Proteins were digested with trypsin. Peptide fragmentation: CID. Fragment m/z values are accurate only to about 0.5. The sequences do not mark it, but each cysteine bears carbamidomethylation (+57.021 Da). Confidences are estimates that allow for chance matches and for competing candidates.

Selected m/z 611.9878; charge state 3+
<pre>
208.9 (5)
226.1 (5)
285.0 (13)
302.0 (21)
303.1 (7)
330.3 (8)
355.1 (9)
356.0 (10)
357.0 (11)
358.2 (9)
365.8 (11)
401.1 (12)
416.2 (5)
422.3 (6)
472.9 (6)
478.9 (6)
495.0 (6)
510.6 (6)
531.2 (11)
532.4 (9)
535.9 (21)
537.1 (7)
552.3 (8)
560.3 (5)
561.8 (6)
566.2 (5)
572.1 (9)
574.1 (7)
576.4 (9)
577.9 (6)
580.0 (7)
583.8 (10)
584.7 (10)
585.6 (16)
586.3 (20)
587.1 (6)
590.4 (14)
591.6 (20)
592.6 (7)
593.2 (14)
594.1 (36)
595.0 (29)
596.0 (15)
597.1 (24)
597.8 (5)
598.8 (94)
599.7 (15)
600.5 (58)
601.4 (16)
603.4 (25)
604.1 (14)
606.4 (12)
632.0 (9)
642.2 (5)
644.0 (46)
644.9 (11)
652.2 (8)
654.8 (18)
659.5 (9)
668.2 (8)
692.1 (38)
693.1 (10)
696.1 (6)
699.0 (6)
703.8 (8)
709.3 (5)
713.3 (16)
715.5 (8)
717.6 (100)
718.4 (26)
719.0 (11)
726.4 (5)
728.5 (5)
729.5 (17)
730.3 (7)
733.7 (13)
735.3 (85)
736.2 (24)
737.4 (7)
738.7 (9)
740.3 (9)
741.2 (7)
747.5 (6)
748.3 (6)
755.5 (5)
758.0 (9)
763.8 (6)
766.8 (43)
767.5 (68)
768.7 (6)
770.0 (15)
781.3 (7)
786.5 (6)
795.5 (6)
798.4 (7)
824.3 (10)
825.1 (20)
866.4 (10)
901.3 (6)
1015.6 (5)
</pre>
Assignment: WDVFSENLLADLKGAR
P(correct): 0.99
Modified residues: none | Elemental formula: C83H128N22O25 | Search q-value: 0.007 | Neutral mass: 1832.942 Da | Order not fixed by the main ion series: N7-L8, D11-R16
Peak assignments:
| m/z | ion |
|---|---|
| 302.0 | b2 |
| 365.8 | y7 2+ |
| 401.1 | b3 |
| 422.3 | y8 2+ |
| 535.9 | y10 2+ |
| 600.5 | y11 2+ |
| 644.0 | y12 2+ |
| 659.5 | y6 |
| 717.6 | y13 2+ |
| 766.8 | y14 2+ or b13 2+ |
| 824.3 | y15 2+ |